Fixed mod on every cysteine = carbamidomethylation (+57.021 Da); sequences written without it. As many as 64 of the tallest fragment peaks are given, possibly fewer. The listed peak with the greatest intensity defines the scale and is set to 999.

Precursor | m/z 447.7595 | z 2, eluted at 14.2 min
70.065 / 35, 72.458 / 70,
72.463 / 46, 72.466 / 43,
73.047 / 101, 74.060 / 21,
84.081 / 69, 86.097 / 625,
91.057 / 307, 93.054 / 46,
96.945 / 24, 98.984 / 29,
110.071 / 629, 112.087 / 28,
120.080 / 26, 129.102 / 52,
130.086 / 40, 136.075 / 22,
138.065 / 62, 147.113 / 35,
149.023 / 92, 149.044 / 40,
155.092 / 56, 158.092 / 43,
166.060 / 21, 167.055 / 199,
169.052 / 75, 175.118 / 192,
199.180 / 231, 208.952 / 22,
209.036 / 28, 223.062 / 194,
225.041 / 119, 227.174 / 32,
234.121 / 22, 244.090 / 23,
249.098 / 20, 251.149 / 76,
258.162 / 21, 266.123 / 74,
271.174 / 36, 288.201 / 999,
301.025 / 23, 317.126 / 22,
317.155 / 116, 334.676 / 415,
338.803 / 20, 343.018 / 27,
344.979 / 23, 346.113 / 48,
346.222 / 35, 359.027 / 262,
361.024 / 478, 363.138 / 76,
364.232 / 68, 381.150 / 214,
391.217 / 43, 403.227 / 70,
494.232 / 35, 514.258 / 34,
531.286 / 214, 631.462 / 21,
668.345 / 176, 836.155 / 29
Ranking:
1. LLHQDIR [99%]
Mods: none | Chemical formula: C39H67N13O11 | Monoisotopic mass: 893.5083 Da | Explained intensity: 58% | Cleavages seen: 6 of 6 | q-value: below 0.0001 | Taxon: Nitrospira moscoviensis | Neutral mass: 893.504 Da | Residues whose order the peaks leave open: none
Fragment annotation:
* 288.201 = y2
* 110.071 = imm. H
* 86.097 = imm. L/I
* 334.676 = y5(2+)
* 199.180 = a2
* 531.286 = y4
* 381.150 = int(HQD)
* 175.118 = y1
* 668.345 = y5
* 251.149 = int(LH)
* 266.123 = int(HQ)
* 403.227 = y3
* 364.232 = b3
* 391.217 = y6(2+)
* 158.092 = y1-17
* 271.174 = y2-17
* 494.232 = int(LHQD)
* 346.222 = b3-18
* 514.258 = y4-17
* 227.174 = b2
* 112.087 = imm. R-17
* 244.090 = int(QD)

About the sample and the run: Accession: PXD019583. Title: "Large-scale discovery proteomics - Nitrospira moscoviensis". Taxonomy: Nitrospira moscoviensis. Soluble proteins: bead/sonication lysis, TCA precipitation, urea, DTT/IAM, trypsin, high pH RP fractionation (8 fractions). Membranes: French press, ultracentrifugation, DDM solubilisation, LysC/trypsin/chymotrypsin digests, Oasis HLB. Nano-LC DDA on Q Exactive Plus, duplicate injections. Conditions of this sample: run type: fraction series; strain: M-1; genome: NZ_CP011801.1; material: cells; medium: NOB mineral salts medium with nitrite; setting: membrane bioreactor, steady state; extract: soluble protein fraction, high pH reversed-phase fractionated; fraction: high pH fraction 8. Cleavage enzyme: trypsin.